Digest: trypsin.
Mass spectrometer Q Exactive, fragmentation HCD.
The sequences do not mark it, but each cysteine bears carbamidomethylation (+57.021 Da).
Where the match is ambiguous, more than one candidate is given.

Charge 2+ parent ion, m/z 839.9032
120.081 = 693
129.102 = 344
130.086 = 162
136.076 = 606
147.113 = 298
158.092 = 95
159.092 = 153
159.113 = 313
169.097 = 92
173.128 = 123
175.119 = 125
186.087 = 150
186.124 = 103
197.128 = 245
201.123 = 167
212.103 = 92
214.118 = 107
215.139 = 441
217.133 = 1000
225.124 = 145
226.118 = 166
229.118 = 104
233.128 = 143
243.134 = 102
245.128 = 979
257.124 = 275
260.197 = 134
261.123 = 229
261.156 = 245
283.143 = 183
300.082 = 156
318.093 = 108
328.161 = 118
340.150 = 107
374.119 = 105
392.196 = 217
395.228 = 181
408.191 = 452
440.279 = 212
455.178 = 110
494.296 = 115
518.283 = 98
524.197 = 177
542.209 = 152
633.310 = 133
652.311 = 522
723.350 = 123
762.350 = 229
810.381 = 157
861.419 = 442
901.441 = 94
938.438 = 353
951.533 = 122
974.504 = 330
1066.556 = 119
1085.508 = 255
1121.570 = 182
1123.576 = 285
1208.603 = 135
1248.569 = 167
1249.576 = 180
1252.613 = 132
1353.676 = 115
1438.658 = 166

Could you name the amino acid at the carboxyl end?
Lysine, i.e. K.

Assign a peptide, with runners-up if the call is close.
SVPFYFGASAPYMNK
Posterior probability: 0.99

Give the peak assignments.
120.081 F immonium, 129.102 y1-H2O, 130.086 y1-NH3, 136.076 Y immonium, 147.113 y1, 159.113 a2, 169.097 b2-H2O, 261.156 y2, 392.196 y3, 408.191 PFY internal, 652.311 y5, 723.350 y6, 810.381 y7, 938.438 y9, 1085.508 y10, 1248.569 y11, 1249.576 y11 13C